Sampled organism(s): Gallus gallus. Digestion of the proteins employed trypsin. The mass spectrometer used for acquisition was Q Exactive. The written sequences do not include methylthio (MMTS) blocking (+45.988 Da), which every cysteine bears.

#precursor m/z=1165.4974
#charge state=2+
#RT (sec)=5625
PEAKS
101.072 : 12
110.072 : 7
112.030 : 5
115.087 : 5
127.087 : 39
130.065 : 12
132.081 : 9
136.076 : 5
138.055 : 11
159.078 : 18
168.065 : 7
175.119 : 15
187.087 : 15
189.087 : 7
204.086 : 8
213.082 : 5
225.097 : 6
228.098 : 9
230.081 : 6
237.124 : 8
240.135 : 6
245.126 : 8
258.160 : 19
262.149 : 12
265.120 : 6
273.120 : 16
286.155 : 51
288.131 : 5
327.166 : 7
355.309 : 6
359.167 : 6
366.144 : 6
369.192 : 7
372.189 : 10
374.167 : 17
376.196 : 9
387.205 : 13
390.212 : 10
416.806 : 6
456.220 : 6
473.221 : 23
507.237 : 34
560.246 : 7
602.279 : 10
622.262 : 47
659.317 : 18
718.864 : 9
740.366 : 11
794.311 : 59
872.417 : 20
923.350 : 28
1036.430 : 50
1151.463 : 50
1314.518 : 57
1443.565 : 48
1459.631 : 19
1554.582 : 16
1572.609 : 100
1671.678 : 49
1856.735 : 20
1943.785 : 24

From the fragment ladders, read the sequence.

The precursor ion (m/z 1165.4974, charge 2+) has a neutral mass of 2328.980 Da.

y ladder, starting at 19.018 for water plus a proton, read from the C-terminus:
y1 175.119: +156.101 = R
y2 262.149: +87.030 = S
y3 376.196: +114.047 = N
y4 507.237: +131.041 = M
y5 622.262: +115.025 = D
y7 794.311: +172.049 = a gap that fits D + G (order open)
y8 923.350: +129.039 = E
y9 1036.430: +113.080 = L/I
y10 1151.463: +115.033 = D
y11 1314.518: +163.055 = Y
y12 1443.565: +129.047 = E
y13 1572.609: +129.044 = E
y14 1671.678: +99.069 = V
y(n) 1943.785: +272.107 = unidentified residues
End of the y ladder to MH+: 386.20 = unidentified residues

Stepping through the b ions from the N-terminus, beginning from a proton (1.007):
b2 286.155: +285.148 = a gap that fits E + R, or V + W (order open)
b3 387.205: +101.050 = T
b(n) 659.317: +272.112 = unidentified residues

Together the steps give <gap 285.148>T<gap 272.112>VEEYDLE<gap 172.049>DMNSR, with each open stretch written as its mass. L is written for L/I.

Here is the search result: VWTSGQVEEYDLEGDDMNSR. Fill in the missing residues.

Gap 285.148 -> VW (285.148)
Gap 272.112 -> SGQ (272.112)
Gap 172.049 -> GD (172.048)
The peptide's calculated mass is 2328.980 Da.

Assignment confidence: 0.99
Ions assigned: y_13 at 1572.609, y_7 at 794.311, y_11 at 1314.518, b_2 at 286.155, y_9 at 1036.430, y_10 at 1151.463, y_14 at 1671.678, y_12 at 1443.565, y_5 at 622.262, y_4 at 507.237, y_8 at 923.350, y_17 at 1943.785, y_16 at 1856.735, a_2 at 258.160, b_6 at 659.317, internal TSGQ at 374.167, internal SGQ at 273.120, y_13-H2O at 1554.582, y_1 at 175.119, b_3 at 387.205, y_2 at 262.149, immonium Q at 101.072, b_7-H2O at 740.366, internal SGQV at 372.189, y_3 at 376.196, y_2-NH3 at 245.126, internal TS at 189.087, b_3-H2O at 369.192, b_4-H2O at 456.220, y_3-NH3 at 359.167, immonium Y at 136.076, internal WT at 288.131